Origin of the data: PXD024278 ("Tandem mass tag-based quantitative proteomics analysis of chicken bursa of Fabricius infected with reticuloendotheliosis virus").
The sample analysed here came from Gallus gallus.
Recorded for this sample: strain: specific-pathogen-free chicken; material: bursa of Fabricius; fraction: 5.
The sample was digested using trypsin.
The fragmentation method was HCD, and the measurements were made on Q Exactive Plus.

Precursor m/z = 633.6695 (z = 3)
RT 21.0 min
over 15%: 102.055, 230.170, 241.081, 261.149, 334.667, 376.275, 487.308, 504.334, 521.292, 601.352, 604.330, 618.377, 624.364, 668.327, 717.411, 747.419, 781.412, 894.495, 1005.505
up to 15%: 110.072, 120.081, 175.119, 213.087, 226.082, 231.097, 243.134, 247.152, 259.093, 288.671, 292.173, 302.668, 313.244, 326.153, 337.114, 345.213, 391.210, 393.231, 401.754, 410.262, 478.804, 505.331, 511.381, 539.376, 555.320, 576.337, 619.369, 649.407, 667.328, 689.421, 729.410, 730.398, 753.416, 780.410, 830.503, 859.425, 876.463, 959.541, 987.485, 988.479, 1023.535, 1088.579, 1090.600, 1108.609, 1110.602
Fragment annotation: [(376.275, "y1"), (668.327, "b3"), (781.412, "b4"), (230.170, "tag ion"), (521.292, "b2"), (618.377, "y3"), (504.334, "y2"), (894.495, "b5"), (1005.505, "y6"), (717.411, "b4-CH4SO"), (604.330, "b3-CH4SO"), (241.081, "int(EE-H2O)"), (747.419, "y4"), (102.055, "Imm-E"), (487.308, "y2-NH3"), (601.352, "y3-NH3"), (988.479, "y6-NH3"), (753.416, "a4"), (876.463, "y5"), (393.231, "b1"), (959.541, "b6-CH4SO"), (730.398, "y4-NH3"), (1023.535, "b6"), (259.093, "int(EE)"), (987.485, "y6-H2O"), (243.134, "int(IE)"), (729.410, "y4-H2O"), (231.097, "int(EE-CO)"), (1088.579, "b7-CH4SO")]
First choice: (tmt)-YQM(ox)LIEEENQK(tmt)
Conf.: 99%
Runners-up: none in contention
Modifications: a TMT 6/10/11-plex tag on the N-terminus, oxidation on M3 and a TMT 6/10/11-plex tag on K11 | Formula: C77[13C]8H137N17[15N]2O27S | Mass error: +0.3 ppm | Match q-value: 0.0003 | Observed mass: 1897.987 Da